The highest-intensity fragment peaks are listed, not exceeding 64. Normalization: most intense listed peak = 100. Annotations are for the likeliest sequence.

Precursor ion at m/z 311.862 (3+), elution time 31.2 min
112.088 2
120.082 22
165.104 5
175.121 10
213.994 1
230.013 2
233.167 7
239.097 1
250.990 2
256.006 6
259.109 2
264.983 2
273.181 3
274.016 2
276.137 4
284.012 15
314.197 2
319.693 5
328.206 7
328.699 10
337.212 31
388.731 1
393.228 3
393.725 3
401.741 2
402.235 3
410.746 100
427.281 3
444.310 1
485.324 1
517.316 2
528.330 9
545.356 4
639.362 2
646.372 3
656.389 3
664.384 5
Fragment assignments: 112.09 -> imm. R-NH3, 120.08 -> imm. F, 175.12 -> y1, 233.17 -> a2, 273.18 -> y4^2, 276.14 -> int(FQ), 314.20 -> y2-NH3, 328.21 -> y5-H2O^2, 328.70 -> y5-NH3^2, 337.21 -> y5^2, 401.74 -> y6-H2O^2, 402.24 -> y6-NH3^2, 410.75 -> y6^2, 427.28 -> y3-NH3, 444.31 -> y3, 528.33 -> y4-NH3, 545.36 -> y4, 656.39 -> y5-NH3
First choice: LFQTLRR
Conf.: secure
Chemical formula: C42H72N14O10
Bonds covered: 5 of 6
Organism: Homo sapiens
Precursor neutral mass: 932.564 Da

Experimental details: Source species: Homo sapiens. Cleaved with trypsin. For these spectra the fragmentation method was HCD.